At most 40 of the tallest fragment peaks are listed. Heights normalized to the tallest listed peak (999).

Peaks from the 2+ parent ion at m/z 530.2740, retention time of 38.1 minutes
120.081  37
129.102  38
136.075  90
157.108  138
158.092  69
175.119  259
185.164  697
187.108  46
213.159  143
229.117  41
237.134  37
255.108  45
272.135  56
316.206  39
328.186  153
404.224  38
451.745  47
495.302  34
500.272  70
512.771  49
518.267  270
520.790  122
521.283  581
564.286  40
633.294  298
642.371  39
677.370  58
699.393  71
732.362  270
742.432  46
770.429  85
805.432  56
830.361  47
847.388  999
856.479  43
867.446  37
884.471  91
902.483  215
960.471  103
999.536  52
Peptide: VIDVDNTAGR (confidence 99%)
PTMs: none
Theoretical neutral mass: 1058.5356 Da
Intensity explained: 62%
Cleavages seen: 7 of 9
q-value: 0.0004
Protein match: Elongation factor Ts, mitochondrial (EFTS, A0A176WAV9)
Location: 295-304
Specificity: one end was not made by the enzyme
Order not shown by the fragments: T7-G9
Interpreted peaks: y1-H2O 157.108, y1-NH3 158.092, y1 175.119, a2 185.164, b2 213.159, ID internal 229.117, b3 328.186, y4 404.224, y5 518.267, y6 633.294, y7 732.362, y8-NH3 830.361, y8 847.388, y9 960.471

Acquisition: Source species: Marchantia polymorpha. Enzyme: trypsin. The instrument was Orbitrap Exploris 480, and the fragmentation method was HCD.